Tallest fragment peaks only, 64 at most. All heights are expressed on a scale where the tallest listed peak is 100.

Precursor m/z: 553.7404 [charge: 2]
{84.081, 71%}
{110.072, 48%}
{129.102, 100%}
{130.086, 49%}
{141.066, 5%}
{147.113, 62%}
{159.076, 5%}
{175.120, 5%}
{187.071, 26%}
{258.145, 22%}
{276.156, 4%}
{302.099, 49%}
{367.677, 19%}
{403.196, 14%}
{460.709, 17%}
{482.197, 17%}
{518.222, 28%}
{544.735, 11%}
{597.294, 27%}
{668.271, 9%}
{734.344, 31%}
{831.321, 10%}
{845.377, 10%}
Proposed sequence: ADDAHSAYEK, probability 0.99
PTMs: none; Backbone bonds with an ion: 8 of 9; Organism: Pseudomonas putida; Residues whose order the peaks leave open: S6-A7
Assignments: 84.081 immonium K-NH3, 110.072 immonium H, 129.102 y1-H2O, 130.086 y1-NH3, 147.113 y1, 159.076 a2, 187.071 b2, 258.145 y2-H2O, 276.156 y2, 302.099 b3, 367.677 y6++, 403.196 y7++, 460.709 y8++, 518.222 y9++, 544.735 p-H2O++, 597.294 y5, 668.271 b7, 734.344 y6, 831.321 b8

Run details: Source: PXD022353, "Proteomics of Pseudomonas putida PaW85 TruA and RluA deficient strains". The sample was sourced from Pseudomonas putida KT2440. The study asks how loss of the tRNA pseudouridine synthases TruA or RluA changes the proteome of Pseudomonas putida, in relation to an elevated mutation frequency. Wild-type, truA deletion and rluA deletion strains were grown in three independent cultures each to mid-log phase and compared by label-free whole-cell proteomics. Conditions of this sample: strain: PaW85 (KT2440 isogenic); material: whole cells; genotype: rluA deletion; medium: M9 glucose + casamino acids; time: mid-log phase. The digest was prepared with trypsin. Instrument | LTQ Orbitrap XL.